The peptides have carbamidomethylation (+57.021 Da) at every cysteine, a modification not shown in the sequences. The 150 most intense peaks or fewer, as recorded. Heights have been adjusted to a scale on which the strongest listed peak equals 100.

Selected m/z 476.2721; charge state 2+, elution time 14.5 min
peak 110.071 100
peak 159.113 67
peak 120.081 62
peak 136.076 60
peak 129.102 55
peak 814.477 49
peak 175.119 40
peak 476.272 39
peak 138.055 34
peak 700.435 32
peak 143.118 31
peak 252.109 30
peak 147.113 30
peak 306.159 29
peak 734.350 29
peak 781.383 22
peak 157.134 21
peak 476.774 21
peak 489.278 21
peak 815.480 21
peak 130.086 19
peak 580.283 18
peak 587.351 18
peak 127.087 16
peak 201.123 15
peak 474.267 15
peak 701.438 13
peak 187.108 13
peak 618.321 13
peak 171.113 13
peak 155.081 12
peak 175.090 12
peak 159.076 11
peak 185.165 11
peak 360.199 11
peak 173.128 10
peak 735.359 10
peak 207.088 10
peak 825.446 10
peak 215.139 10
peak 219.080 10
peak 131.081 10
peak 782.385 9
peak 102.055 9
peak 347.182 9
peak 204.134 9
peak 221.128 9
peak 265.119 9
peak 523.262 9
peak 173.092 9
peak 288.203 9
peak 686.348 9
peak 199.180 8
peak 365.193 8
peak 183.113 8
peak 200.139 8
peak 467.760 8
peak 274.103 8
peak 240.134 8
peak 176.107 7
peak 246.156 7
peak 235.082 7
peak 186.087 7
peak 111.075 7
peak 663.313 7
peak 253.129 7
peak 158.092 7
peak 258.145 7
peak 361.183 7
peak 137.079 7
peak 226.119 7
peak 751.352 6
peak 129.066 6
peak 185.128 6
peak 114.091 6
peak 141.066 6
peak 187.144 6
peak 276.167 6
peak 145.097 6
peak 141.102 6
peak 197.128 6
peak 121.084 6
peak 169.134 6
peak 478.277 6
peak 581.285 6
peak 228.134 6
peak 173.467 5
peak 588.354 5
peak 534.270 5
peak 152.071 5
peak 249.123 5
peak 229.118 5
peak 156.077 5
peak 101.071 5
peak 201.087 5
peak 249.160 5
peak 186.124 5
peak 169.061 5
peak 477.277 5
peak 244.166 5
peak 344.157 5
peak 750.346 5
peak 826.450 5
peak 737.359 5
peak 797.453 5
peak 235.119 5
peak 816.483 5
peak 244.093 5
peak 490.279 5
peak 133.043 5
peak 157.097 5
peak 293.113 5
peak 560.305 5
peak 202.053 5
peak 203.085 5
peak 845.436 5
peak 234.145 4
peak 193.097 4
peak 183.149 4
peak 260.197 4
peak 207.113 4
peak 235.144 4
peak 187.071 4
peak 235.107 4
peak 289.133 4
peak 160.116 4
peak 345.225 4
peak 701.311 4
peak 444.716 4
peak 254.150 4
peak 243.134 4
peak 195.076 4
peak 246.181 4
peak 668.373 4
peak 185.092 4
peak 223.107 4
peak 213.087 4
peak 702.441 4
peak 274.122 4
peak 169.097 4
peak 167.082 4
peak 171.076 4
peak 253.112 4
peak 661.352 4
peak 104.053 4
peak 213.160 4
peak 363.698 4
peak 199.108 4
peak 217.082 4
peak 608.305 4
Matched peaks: 175.119 [y1 +R] | 361.183 [y3 +GE] | 474.267 [y4 +I] | 587.351 [y5 +L] | 700.435 [y6 +L] | 814.477 [y7 +N] | 252.109 [b2 +HN] | 365.193 [b3 +L] | 478.277 [b4 +L] | 158.092 [y1-NH3] | 344.157 [y3-NH3] | 797.453 [y7-NH3] | 235.082 [b2-NH3] | 347.182 [b3-H2O] | 467.760 [precursor-NH3²⁺] | 476.272 [precursor²⁺] | 102.055 [immonium E] | 110.071 [immonium H] | 111.075 [immonium H+i] | 253.112 [b2+i] | 476.774 [precursor²⁺+i] | 477.277 [precursor²⁺+2i] | 588.354 [y5+i] | 701.438 [y6+i] | 702.441 [y6+2i] | 815.480 [y7+i] | 816.483 [y7+2i]
Peptide: HNLLIGER 99%
Calculated mass: 950.5298 Da
Precursor error: -0.1 ppm
Explained intensity: 29%
Backbone bonds with an ion: 6 of 7
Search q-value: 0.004
Residues whose order the peaks leave open: G6-E7

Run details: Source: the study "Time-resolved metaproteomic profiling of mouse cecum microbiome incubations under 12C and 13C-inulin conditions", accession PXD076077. Proteolytic enzyme: trypsin. Which instrument and fragmentation? Orbitrap Fusion and HCD.